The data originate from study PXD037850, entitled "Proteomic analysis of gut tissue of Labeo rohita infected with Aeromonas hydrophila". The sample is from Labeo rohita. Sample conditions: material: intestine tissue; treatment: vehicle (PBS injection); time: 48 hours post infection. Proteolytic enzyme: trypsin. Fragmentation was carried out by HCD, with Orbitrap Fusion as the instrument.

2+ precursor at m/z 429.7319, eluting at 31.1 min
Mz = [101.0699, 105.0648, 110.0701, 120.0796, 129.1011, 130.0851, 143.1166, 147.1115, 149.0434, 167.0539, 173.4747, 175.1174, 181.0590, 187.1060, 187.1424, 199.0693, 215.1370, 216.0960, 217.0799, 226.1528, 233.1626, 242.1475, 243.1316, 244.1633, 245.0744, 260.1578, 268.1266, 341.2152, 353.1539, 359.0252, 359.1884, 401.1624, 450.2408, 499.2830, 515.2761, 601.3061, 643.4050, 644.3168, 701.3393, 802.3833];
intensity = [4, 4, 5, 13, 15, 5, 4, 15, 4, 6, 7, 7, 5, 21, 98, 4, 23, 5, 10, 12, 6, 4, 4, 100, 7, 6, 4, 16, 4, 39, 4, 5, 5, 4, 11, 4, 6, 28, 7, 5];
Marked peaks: 147.1115 -> y1 +K, 244.1633 -> y2 +P, 359.1884 -> y3 +D, 515.2761 -> y5 +GV, 644.3168 -> y6 +E, 215.1370 -> b2 +TL, 129.1011 -> y1-H2O, 130.0851 -> y1-NH3, 226.1528 -> y2-H2O, 187.1424 -> a2, 243.1316 -> internal LE, 401.1624 -> internal EGVD
Hits:
#1 TLEGVDPK (confident)
Molecular formula: C37H63N9O14
Monoisotopic mass: 857.4494 Da
Mass error: -0.2 ppm
Backbone bonds with an ion: 5 of 7
Neutral mass: 857.449 Da
Residues the ladder does not order: T1-L2, G4-V5